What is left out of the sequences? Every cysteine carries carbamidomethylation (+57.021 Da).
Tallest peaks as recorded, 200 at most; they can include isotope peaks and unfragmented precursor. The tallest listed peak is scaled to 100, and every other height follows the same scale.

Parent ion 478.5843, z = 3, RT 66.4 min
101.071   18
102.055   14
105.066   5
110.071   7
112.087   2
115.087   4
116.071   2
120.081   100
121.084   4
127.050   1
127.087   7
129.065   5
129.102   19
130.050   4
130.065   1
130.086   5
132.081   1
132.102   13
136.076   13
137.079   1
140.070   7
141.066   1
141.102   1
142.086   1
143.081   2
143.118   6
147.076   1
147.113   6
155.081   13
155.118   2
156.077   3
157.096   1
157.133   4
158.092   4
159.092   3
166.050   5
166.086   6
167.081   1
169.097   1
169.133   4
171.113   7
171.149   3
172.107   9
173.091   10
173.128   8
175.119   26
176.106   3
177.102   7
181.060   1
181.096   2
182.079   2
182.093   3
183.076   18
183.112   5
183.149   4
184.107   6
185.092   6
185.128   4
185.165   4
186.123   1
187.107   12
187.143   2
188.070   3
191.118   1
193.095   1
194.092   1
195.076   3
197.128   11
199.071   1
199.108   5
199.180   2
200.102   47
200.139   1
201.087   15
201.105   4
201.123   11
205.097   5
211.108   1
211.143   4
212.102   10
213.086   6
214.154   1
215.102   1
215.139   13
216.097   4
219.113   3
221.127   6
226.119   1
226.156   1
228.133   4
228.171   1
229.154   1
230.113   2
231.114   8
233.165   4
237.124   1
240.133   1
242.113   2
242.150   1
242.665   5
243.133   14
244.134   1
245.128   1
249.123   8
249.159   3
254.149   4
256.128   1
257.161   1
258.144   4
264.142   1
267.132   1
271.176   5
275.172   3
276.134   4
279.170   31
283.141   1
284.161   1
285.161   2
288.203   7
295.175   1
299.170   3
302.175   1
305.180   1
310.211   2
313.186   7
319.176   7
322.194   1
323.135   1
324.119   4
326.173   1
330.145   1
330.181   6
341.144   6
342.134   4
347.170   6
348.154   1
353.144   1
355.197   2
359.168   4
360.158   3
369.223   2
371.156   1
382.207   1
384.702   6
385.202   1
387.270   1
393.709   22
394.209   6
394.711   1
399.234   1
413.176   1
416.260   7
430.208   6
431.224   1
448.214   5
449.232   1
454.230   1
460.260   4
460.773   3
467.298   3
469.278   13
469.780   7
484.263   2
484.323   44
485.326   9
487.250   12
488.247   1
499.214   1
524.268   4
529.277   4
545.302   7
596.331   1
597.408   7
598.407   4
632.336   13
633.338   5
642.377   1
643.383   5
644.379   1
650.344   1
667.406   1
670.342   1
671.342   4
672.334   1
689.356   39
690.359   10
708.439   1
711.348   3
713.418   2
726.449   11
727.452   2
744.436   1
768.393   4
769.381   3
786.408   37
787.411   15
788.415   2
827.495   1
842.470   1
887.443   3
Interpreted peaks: 175.119 (y1 +R), 288.203 (y2 +I), 416.260 (y3 +Q), 545.302 (y4 +E), 632.336 (y5 +S), 689.356 (y6 +G), 786.408 (y7 +P), 393.709 (y7++), 200.102 (b2 +AQ), 347.170 (b3 +F), 448.214 (b4 +T), 158.092 (y1-NH3), 271.176 (y2-NH3), 399.234 (y3-NH3), 671.342 (y6-H2O), 672.334 (y6-NH3), 768.393 (y7-H2O), 769.381 (y7-NH3), 384.702 (y7-H2O++), 182.093 (b2-H2O), 183.076 (b2-NH3), 330.145 (b3-NH3), 430.208 (b4-H2O), 529.277 (b5-H2O), 172.107 (a2), 319.176 (a3), 127.087 (internal PG-CO), 155.081 (internal PG), 171.113 (internal TP-CO), 173.128 (internal TV-CO), 181.096 (internal TP-H2O), 183.112 (internal TV-H2O), 199.108 (internal TP), 201.123 (internal TV), 214.154 (internal QI-CO), 221.127 (internal FT-CO), 231.114 (internal FT-H2O), 242.113 (internal PGS), 242.150 (internal QI), 249.123 (internal FT), 256.128 (internal TPG), 276.134 (internal QF), 355.197 (internal VTPG), 371.156 (internal PGSE), 499.214 (internal PGSEQ), 101.071 (imm Q), 102.055 (imm E), 112.087 (imm R-NH3), 120.081 (imm F), 121.084 (imm F isotope), 201.105 (b2 isotope), 385.202 (y7-H2O++ isotope), 394.209 (y7++ isotope), 394.711 (y7++ 2nd isotope), 633.338 (y5 isotope), 690.359 (y6 isotope), 787.411 (y7 isotope), 788.415 (y7 2nd isotope)
Proposed peptide: AQFTVTPGSEQIR
ID confidence: high
Formula: C62H100N18O21
Monoisotopic mass: 1432.7310 Da
Precursor mass error: +0.0 ppm
Intensity explained: 49%
Cleavages seen: 10 of 12
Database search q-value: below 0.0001
Source protein: Aconitate hydratase, mitochondrial (aco2, Q6PEI6)
Protein positions: 414-426
Species: Danio rerio
Stretches of unproven order: A1-Q2, V5-T6

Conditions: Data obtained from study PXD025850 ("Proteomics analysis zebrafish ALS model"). Sample species: Danio rerio. The sample: material: whole larvae; time: 6 days post fertilization. Peptides were produced with trypsin as the protease. Instrument for these spectra: Q Exactive.